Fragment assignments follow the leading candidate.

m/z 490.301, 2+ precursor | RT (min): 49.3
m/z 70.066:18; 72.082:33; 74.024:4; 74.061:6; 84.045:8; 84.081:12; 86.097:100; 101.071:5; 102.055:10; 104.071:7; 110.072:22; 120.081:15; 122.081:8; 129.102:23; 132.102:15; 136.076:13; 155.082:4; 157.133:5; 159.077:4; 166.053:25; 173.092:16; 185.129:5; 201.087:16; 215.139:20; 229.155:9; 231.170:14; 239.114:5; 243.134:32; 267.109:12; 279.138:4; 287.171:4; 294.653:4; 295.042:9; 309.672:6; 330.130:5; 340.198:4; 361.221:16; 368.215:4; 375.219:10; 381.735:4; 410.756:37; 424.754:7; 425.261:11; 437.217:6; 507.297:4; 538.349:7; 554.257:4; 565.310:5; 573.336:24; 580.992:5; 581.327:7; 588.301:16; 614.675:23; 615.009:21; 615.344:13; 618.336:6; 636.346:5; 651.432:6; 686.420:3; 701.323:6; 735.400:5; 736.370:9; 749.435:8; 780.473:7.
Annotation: 86.10 is immonium L/I | 72.08 is immonium V | 110.07 is immonium H | 132.10 is y1 | 231.17 is y2 | 84.08 is immonium K-NH3 | 267.11 is b2 | 102.06 is immonium E | 375.22 is b7++ | 84.05 is immonium E-H2O | 749.44 is b7 | 424.75 is b8++ | 618.34 is b6-H2O | 437.22 is b4 | 309.67 is b6-H2O++ | 565.31 is b5 | 636.35 is b6 | 239.11 is a2
Suggested sequence: HEAVKAIVL (0.99)
Mods: none
Theoretical neutral mass: 978.5862 Da
Intensity explained: 36%
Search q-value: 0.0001
Organism: Homo sapiens
Order taken from the database: H1-E2, A3-V4
Likely co-fragmented peptide: AEELIHRL (2+), giving 201.09 is b2 | 330.13 is b3 | 425.26 is y3 | 538.35 is y4 | 651.43 is y5 | 780.47 is y6

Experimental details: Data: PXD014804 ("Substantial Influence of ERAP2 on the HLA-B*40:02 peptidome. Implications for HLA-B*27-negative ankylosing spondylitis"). Organism of origin: Homo sapiens. The sample: strain: HMy2.C1R transfected with HLA-B*40:02; material: B lymphoblastoid cells; extract: HLA class I-bound peptides (W6/32 immunoaffinity, acid elution). The peptides under study were measured in the absence of a protease digestion step. The measurements used Q Exactive as the mass spectrometer and HCD for fragmentation.